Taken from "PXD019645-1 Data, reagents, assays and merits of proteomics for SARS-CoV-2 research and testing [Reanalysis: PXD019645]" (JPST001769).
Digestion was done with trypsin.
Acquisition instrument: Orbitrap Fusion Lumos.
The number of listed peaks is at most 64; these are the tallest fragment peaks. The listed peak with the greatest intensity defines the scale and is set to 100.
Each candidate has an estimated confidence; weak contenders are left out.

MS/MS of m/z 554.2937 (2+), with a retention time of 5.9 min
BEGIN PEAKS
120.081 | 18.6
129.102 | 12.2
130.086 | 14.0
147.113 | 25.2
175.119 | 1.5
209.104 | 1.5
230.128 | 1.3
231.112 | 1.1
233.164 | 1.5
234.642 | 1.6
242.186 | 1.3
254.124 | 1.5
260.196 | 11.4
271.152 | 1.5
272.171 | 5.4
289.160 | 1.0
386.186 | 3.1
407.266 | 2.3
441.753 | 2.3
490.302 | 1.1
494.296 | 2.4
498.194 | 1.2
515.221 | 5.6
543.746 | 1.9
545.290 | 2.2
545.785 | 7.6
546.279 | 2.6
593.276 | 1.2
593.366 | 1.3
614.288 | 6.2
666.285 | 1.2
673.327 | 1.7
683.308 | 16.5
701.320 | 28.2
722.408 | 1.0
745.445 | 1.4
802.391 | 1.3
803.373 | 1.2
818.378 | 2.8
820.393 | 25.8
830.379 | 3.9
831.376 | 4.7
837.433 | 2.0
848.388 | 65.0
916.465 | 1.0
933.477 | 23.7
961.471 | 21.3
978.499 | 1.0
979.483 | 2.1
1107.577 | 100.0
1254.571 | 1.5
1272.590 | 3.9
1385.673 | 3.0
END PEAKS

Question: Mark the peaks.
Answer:
120.081 → imm F
129.102 → y1-H2O
130.086 → y1-NH3
147.113 → y1
242.186 → y2-H2O
254.124 → b2-NH3
260.196 → y2
271.152 → b2
407.266 → y3
494.296 → y4
498.194 → b4-NH3
515.221 → b4
545.290 → precursor-H2O++
593.366 → y5
614.288 → b5
673.327 → a6
683.308 → b6-H2O
701.320 → b6
722.408 → y6
820.393 → a7
830.379 → b7-H2O
837.433 → y7
848.388 → b7
933.477 → a8
961.471 → b8
1107.577 → precursor

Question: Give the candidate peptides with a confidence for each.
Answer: NRDEVSFIK
Est. probability: 99%

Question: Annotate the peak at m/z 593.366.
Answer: For m/z 593.366, the assignment is y5: the last 5 residues (VSFIK), charge 1+.

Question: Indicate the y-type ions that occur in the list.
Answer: y1, y2, y3, y4, y5, y6 and y7.

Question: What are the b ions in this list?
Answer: b2, b4, b5, b6, b7 and b8.